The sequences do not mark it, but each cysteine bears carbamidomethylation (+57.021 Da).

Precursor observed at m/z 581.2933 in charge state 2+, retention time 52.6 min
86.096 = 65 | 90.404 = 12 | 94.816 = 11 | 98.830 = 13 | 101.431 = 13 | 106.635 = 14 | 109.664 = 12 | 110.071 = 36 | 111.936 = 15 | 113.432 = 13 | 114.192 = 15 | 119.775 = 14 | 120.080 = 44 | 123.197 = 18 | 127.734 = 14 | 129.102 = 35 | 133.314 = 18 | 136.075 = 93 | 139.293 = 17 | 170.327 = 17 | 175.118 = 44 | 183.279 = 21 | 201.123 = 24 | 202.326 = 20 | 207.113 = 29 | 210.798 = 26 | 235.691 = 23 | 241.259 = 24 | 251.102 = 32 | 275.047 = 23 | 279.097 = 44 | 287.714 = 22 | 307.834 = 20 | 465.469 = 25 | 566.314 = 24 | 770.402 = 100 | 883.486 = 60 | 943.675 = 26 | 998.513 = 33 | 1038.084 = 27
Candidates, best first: {"YDIGFFMLR": "99%"}
Modified residues: none
Intensity explained: 48%
Bond coverage: 5 of 8
Peak labels:
86.096	imm. L/I
120.080	imm. F
136.075	imm. Y
175.118	y_1
251.102	a_2
279.097	b_2
566.314	y_4
770.402	y_6
883.486	y_7
998.513	y_8

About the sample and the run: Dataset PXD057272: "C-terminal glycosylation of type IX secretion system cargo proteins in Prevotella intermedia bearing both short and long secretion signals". Biological source: Prevotella intermedia ATCC 25611 = DSM 20706. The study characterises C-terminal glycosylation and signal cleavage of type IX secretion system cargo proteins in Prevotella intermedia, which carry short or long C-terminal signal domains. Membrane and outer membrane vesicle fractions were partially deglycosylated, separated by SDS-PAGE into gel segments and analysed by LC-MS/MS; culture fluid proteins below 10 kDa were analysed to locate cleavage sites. Proteolytic enzyme: trypsin. Measured on Orbitrap Fusion Lumos.